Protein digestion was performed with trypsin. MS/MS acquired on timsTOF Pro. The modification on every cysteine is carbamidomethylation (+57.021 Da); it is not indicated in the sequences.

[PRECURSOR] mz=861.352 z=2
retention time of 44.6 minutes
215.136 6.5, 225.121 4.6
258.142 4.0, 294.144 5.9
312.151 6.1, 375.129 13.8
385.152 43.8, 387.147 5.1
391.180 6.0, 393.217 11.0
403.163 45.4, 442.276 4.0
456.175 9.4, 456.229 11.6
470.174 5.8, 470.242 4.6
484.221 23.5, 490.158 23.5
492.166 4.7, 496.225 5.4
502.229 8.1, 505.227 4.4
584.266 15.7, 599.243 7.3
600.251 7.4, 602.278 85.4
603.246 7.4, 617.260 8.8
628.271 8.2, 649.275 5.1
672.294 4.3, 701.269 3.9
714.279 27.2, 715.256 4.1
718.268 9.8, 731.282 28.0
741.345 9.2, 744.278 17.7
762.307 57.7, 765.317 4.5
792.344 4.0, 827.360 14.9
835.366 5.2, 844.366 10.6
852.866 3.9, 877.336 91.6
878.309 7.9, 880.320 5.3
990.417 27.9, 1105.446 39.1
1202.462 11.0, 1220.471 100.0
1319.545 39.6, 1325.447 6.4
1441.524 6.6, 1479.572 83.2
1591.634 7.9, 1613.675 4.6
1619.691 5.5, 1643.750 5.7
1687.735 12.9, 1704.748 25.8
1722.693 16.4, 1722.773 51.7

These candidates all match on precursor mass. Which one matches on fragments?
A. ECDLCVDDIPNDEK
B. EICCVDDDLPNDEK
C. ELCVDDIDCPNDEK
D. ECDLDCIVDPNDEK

Choice C (ELCVDDIDCPNDEK).

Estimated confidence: confident
Assigned peaks: 215.136 -> a2 | 225.121 -> b2-H2O | 258.142 -> y2-H2O | 385.152 -> b3-H2O | 391.180 -> y3 | 403.163 -> b3 | 456.175 -> PNDE internal | 484.221 -> b4-H2O | 490.158 -> CVDD internal | 502.229 -> b4 | 505.227 -> y4 | 584.266 -> y5-H2O | 599.243 -> b5-H2O | 602.278 -> y5 | 617.260 -> b5 | 714.279 -> b6-H2O | 731.282 -> y12-H2O^2+ | 762.307 -> y6 | 827.360 -> b7-H2O | 877.336 -> y7 | 990.417 -> y8 | 1105.446 -> y9 | 1202.462 -> y10-H2O | 1220.471 -> y10 | 1319.545 -> y11 | 1479.572 -> y12